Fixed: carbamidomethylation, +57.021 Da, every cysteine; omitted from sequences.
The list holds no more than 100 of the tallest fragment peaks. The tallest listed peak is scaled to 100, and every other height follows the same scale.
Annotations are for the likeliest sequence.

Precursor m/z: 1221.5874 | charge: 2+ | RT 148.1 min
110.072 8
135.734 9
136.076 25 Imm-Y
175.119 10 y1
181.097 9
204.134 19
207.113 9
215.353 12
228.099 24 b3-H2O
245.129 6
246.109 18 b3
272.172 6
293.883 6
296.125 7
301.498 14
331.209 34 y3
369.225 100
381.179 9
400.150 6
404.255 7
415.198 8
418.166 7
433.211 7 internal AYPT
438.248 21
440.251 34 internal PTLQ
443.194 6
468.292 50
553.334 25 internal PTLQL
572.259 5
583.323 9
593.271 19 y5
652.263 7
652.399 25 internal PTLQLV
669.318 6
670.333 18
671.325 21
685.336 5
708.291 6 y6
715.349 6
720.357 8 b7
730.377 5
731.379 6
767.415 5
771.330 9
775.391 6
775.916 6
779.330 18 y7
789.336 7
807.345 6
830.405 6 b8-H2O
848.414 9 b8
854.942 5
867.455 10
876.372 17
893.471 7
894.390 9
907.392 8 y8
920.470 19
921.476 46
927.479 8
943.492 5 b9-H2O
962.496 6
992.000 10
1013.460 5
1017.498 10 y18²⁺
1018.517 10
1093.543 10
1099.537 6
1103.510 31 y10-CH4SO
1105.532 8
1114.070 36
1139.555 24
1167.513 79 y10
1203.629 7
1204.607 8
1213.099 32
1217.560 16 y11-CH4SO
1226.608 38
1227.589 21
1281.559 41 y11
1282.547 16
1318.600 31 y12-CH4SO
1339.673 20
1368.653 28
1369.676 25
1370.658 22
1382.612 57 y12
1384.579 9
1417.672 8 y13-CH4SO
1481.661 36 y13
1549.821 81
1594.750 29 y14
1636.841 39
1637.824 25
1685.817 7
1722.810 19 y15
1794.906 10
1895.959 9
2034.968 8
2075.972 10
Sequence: SSAYPTLQLVTNPYQADM[Oxidation]DGVR [99%]
Modifications: oxidation on M18
Monoisotopic mass: 2441.1533 Da
Error: +2.8 ppm
Matched intensity: 37%
Observed mass: 2441.160 Da
Termini: one end was not made by the enzyme
Stretches of unproven order: S1-A3, P5-L7, P13-Y14, M18-D19, G20-V21

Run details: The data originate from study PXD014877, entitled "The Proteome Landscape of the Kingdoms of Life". Experimental condition: organism: Gallus gallus; fraction: high-pH fraction 7. Protein cleavage by trypsin. Mass spectrometer Q Exactive, fragmentation HCD.